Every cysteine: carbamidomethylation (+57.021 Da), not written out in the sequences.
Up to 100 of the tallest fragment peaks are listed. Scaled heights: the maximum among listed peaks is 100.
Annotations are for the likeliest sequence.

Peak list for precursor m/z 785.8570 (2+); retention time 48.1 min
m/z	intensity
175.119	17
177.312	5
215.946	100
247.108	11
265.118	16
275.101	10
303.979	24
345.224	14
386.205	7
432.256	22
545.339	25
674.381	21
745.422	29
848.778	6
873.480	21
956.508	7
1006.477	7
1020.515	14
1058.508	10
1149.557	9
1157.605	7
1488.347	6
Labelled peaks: 175.119 -> y1+, 265.118 -> a2+, 275.101 -> b2-H2O+, 345.224 -> y3+, 432.256 -> y4+, 545.339 -> y5+, 674.381 -> y6+, 745.422 -> y7+, 873.480 -> y8+, 1020.515 -> y9+, 1149.557 -> y10+
Assignment: EYEEM(+15.99)QAELSGLR
Conf.: firm, 99%
Other candidates: n/a
PTMs: oxidation on M5; Calculated monoisotopic mass: 1569.6981 Da; Mass error: +0.9 ppm; Protein's organism: Danio rerio; Neutral mass: 1569.699 Da; Order taken from the database: E1-E3, G11-L12

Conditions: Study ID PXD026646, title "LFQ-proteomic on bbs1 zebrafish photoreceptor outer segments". Source species: Danio rerio. Protease: trypsin. The measurements used Q Exactive HF as the mass spectrometer and HCD for fragmentation.